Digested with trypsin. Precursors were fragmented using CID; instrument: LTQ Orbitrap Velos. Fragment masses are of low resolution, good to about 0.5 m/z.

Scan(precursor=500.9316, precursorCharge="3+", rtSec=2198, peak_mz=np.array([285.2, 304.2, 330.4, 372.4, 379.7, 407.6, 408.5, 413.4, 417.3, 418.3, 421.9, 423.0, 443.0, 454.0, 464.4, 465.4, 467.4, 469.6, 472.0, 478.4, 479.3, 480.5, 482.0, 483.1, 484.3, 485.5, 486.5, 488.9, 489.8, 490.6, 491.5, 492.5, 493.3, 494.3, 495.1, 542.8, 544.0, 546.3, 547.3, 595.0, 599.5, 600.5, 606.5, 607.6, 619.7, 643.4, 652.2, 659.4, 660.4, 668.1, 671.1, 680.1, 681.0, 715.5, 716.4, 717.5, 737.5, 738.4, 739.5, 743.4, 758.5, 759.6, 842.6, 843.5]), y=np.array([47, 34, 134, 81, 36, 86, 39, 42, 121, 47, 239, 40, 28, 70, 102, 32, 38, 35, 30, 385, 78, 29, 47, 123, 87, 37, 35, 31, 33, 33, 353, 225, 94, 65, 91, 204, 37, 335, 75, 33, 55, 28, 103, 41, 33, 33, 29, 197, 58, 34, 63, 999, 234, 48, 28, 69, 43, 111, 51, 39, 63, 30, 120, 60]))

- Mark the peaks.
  {"y2 +ER": 304.2, "y3 +L": 417.3, "y4 +E": 546.3, "y5 +I": 659.4, "y5++": 330.4, "y6 +V": 758.5, "y10++": 606.5, "y11++ +F": 680.1, "b7": 743.4, "b7++": 372.4, "b8 +V": 842.6, "b8++": 421.9, "b9++ +I": 478.4, "b10++ +E": 542.8, "prec-H2O+++": 495.1, "y3 M+1": 418.3, "y4 M+1": 547.3, "y5 M+1": 660.4, "y6 M+1": 759.6, "b8 M+1": 843.5}

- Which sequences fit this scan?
  AAFSHTQVIELER - 0.99